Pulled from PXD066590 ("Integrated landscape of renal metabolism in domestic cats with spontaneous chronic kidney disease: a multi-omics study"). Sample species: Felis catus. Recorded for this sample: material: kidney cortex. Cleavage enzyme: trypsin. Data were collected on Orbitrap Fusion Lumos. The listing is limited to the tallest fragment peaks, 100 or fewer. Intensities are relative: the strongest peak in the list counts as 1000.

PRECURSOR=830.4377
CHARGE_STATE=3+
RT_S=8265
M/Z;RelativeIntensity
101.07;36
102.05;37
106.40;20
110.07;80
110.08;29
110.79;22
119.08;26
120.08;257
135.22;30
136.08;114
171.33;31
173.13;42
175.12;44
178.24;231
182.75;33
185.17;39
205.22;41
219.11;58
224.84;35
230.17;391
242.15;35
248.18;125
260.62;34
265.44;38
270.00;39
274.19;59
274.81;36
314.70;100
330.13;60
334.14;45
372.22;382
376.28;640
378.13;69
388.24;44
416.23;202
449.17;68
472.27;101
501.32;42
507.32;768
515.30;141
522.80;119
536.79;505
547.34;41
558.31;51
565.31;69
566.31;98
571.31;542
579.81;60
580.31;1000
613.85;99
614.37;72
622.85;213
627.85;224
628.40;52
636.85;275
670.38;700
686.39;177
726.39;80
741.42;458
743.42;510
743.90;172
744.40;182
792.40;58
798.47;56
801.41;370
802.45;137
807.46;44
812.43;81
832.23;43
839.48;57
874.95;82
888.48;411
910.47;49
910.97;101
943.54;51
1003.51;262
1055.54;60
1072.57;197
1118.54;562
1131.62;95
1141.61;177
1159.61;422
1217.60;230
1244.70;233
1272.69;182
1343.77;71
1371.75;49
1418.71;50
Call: [TMT6plex]-RLEDLSESIVN[Deamidated]DFAYMK[TMT6plex] 99%
PTMs: a TMT 6/10/11-plex tag on the N-terminus, deamidation on N11 and a TMT 6/10/11-plex tag on K17
Calculated monoisotopic mass: 2488.2925 Da
Backbone bonds with an ion: 13 of 16
Peaks accounted for:
  102.05 imm E
  120.08 imm F
  136.08 imm Y
  219.11 int FA
  230.17 cleaved tag
  314.70 b3++
  330.13 int VN[Deamidated]D
  334.14 int DFA
  372.22 b4++
  376.28 y1
  378.13 int N[Deamidated]DF
  449.17 int N[Deamidated]DFA
  472.27 b6++
  507.32 y2
  536.79 b7++
  571.31 b8-H2O++
  580.31 b8++
  627.85 b9-H2O++
  628.40 b3
  636.85 b9++
  670.38 y3
  686.39 b10++
  726.39 b4-NH3
  741.42 y4
  743.90 b11++
  744.40 b11++ M+1
  792.40 b12-H2O++
  801.41 b12++
  839.48 b5-NH3
  874.95 b13++
  888.48 y5
  910.47 b14++
  910.97 b14++ M+1
  943.54 b6
  1003.51 y6
  1072.57 b7
  1118.54 y7
  1131.62 a8
  1141.61 b8-H2O
  1159.61 b8
  1217.60 y8
  1244.70 a9
  1272.69 b9